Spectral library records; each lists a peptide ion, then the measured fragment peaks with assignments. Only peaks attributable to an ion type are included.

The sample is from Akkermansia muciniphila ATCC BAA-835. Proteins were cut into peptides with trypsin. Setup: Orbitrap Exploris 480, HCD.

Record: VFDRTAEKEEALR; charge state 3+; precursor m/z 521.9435
```text
m_z = 732.875, ab = 999, annotation = y12++
m_z = 617.324, ab = 514, annotation = y5
m_z = 659.341, ab = 420, annotation = y11++
m_z = 488.282, ab = 323, annotation = y4
m_z = 819.399, ab = 304, annotation = b7
m_z = 120.081, ab = 183, annotation = immonium F
m_z = 219.149, ab = 158, annotation = a2
m_z = 724.366, ab = 144, annotation = y12-NH3++
m_z = 359.240, ab = 142, annotation = y3
m_z = 175.119, ab = 137, annotation = y1
m_z = 601.827, ab = 130, annotation = y10++
m_z = 515.937, ab = 119, annotation = p-H2O+++
m_z = 538.772, ab = 119, annotation = b9++
m_z = 745.421, ab = 117, annotation = y6
m_z = 723.870, ab = 103, annotation = y12-H2O++
m_z = 650.330, ab = 86, annotation = y11-H2O++
m_z = 529.766, ab = 81, annotation = b9-H2O++
m_z = 373.213, ab = 78, annotation = y6++
m_z = 599.315, ab = 67, annotation = y5-H2O
m_z = 947.493, ab = 66, annotation = b8
```
How sure: confident

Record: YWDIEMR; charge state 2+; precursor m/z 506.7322
```text
m_z = 663.312, ab = 999, annotation = y5
m_z = 136.075, ab = 521, annotation = immonium Y
m_z = 849.392, ab = 354, annotation = y6
m_z = 322.155, ab = 267, annotation = a2
m_z = 548.285, ab = 247, annotation = y4
m_z = 306.159, ab = 141, annotation = y2
m_z = 159.091, ab = 88, annotation = immonium W
m_z = 435.201, ab = 85, annotation = y3
m_z = 350.150, ab = 77, annotation = b2
m_z = 175.119, ab = 62, annotation = y1
m_z = 465.177, ab = 42, annotation = b3
m_z = 416.686, ab = 35, annotation = y6-NH3++
m_z = 289.133, ab = 32, annotation = y2-NH3
m_z = 646.288, ab = 30, annotation = y5-NH3
m_z = 358.162, ab = 24, annotation = int(DIE)
m_z = 215.139, ab = 23, annotation = int(IE-CO)
m_z = 302.113, ab = 22, annotation = int(WD)
m_z = 158.093, ab = 14, annotation = y1-NH3
m_z = 418.176, ab = 14, annotation = y3-NH3
m_z = 229.118, ab = 12, annotation = int(DI)
m_z = 243.134, ab = 12, annotation = int(IE)
```
How sure: confident

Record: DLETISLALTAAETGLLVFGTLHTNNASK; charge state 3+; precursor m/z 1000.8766
```text
m_z = 441.198, ab = 999, annotation = b4-H2O
m_z = 1189.596, ab = 954, annotation = y11
m_z = 1042.526, ab = 684, annotation = y10
m_z = 201.123, ab = 653, annotation = a2
m_z = 1288.662, ab = 650, annotation = y12
m_z = 1215.159, ab = 585, annotation = y24++
m_z = 459.208, ab = 570, annotation = b4
m_z = 229.118, ab = 530, annotation = b2
m_z = 554.282, ab = 481, annotation = b5-H2O
m_z = 1115.105, ab = 477, annotation = y22++
m_z = 1401.752, ab = 442, annotation = y13
m_z = 1023.041, ab = 439, annotation = y20++
m_z = 1079.586, ab = 397, annotation = y21++
m_z = 771.374, ab = 382, annotation = y7
m_z = 358.161, ab = 356, annotation = b3
m_z = 972.514, ab = 322, annotation = y19++
m_z = 641.315, ab = 297, annotation = b6-H2O
m_z = 1571.847, ab = 248, annotation = y15
m_z = 936.994, ab = 241, annotation = y18++
m_z = 1171.625, ab = 241, annotation = y23++
m_z = 634.315, ab = 235, annotation = y6
m_z = 825.434, ab = 225, annotation = b8-H2O
m_z = 213.087, ab = 195, annotation = int(ET-H2O)
m_z = 1206.638, ab = 177, annotation = y24-NH3++
m_z = 1271.683, ab = 173, annotation = y25++
m_z = 843.443, ab = 171, annotation = b8
m_z = 836.957, ab = 165, annotation = y16++
m_z = 884.461, ab = 163, annotation = y8
m_z = 1672.887, ab = 161, annotation = y16
m_z = 272.160, ab = 145, annotation = int(SLA)
m_z = 1106.595, ab = 144, annotation = y22-NH3++
m_z = 1206.154, ab = 139, annotation = y24-H2O++
m_z = 659.326, ab = 139, annotation = b6
m_z = 754.393, ab = 139, annotation = b7-H2O
m_z = 985.505, ab = 137, annotation = y9
m_z = 533.266, ab = 129, annotation = y5
m_z = 828.450, ab = 124, annotation = y16-NH3++
m_z = 572.295, ab = 123, annotation = b5
m_z = 901.485, ab = 109, annotation = y17++
m_z = 544.299, ab = 100, annotation = a5
m_z = 1014.532, ab = 92, annotation = y20-NH3++
m_z = 786.429, ab = 89, annotation = y15++
m_z = 231.096, ab = 87, annotation = int(ET)
```
How sure: fairly confident

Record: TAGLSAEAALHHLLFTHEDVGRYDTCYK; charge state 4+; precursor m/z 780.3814
```text
m_z = 145.097, ab = 999, annotation = a2
m_z = 926.115, ab = 956, annotation = y24+++
m_z = 982.819, ab = 680, annotation = y26+++
m_z = 230.113, ab = 672, annotation = b3
m_z = 173.092, ab = 575, annotation = b2
m_z = 897.103, ab = 288, annotation = y23+++
m_z = 1117.534, ab = 280, annotation = y18++
m_z = 1049.001, ab = 261, annotation = y17++
m_z = 315.203, ab = 224, annotation = a4
m_z = 143.118, ab = 211, annotation = int(GL-CO)
m_z = 129.102, ab = 194, annotation = y1-H2O
m_z = 873.422, ab = 184, annotation = y22+++
m_z = 830.413, ab = 175, annotation = y21+++
m_z = 110.071, ab = 150, annotation = immonium H
m_z = 514.232, ab = 140, annotation = y4
m_z = 980.463, ab = 128, annotation = y16++
m_z = 1174.069, ab = 128, annotation = y19++
m_z = 147.113, ab = 126, annotation = y1
m_z = 807.061, ab = 125, annotation = y20+++ M+1
m_z = 136.075, ab = 124, annotation = immonium Y
m_z = 923.933, ab = 121, annotation = y15++
m_z = 552.762, ab = 113, annotation = y9++
m_z = 963.798, ab = 103, annotation = y25+++
m_z = 1209.584, ab = 92, annotation = y20++
m_z = 1006.487, ab = 91, annotation = y27+++
m_z = 1245.101, ab = 84, annotation = y21++
m_z = 743.327, ab = 79, annotation = y12++
m_z = 171.113, ab = 78, annotation = int(GL)
m_z = 745.348, ab = 75, annotation = y18+++
m_z = 776.132, ab = 75, annotation = p-NH3++++
m_z = 343.202, ab = 74, annotation = b4
m_z = 1104.509, ab = 74, annotation = y9
m_z = 310.176, ab = 70, annotation = y2
m_z = 793.849, ab = 69, annotation = y13++
m_z = 258.144, ab = 69, annotation = int(GLS)
m_z = 806.731, ab = 68, annotation = y20+++
m_z = 776.379, ab = 59, annotation = p-NH3++++ M+1
m_z = 130.086, ab = 56, annotation = y1-NH3
m_z = 159.076, ab = 56, annotation = int(SA)
m_z = 971.476, ab = 56, annotation = y16-H2O++
```
How sure: confident